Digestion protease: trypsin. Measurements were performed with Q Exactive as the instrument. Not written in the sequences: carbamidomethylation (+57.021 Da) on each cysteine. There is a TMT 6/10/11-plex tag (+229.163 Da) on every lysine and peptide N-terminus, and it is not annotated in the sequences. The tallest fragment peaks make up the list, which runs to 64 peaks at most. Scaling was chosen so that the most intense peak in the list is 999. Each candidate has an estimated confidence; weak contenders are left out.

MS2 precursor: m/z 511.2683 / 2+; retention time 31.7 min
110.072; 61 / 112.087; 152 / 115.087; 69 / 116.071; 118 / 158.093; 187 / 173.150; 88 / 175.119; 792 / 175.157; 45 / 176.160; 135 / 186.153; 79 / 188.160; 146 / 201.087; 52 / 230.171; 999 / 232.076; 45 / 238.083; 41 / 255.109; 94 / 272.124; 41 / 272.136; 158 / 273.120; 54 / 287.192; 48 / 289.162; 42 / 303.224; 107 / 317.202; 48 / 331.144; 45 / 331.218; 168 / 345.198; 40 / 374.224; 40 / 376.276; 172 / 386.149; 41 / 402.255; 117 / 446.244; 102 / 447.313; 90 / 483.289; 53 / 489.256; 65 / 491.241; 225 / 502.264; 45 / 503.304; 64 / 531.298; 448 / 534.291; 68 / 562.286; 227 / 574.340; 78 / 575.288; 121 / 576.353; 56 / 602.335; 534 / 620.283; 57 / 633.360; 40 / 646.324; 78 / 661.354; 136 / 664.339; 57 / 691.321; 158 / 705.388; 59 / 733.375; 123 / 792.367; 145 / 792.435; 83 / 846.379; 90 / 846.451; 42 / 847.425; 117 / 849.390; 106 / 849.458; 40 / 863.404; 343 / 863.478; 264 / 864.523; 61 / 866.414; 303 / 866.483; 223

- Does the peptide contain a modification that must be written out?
  No, none.

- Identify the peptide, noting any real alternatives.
  TCAVADR
Confidence in the match: highly likely, 95%

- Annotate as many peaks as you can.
  - 112.087: imm(R-NH3)
- 158.093: y1-NH3
- 175.119: y1
- 230.171: cleaved tag
- 272.136: y2-H2O
- 273.120: y2-NH3
- 303.224: a1
- 331.144: internal-CAV
- 331.218: b1
- 502.264: p-H2O++
- 534.291: a3
- 562.286: b3
- 633.360: a4
- 661.354: b4
- 691.321: y6
- 847.425: b6

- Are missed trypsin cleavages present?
  The peptide contains none.

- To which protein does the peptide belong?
  Succinate dehydrogenase [ubiquinone] flavoprotein subunit, mitochondrial (SDH1, Q00711), residues 180 to 186 (shared; other genes: 1).

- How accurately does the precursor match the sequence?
  Since the calculated m/z is 511.2685, the error works out to -0.5 ppm.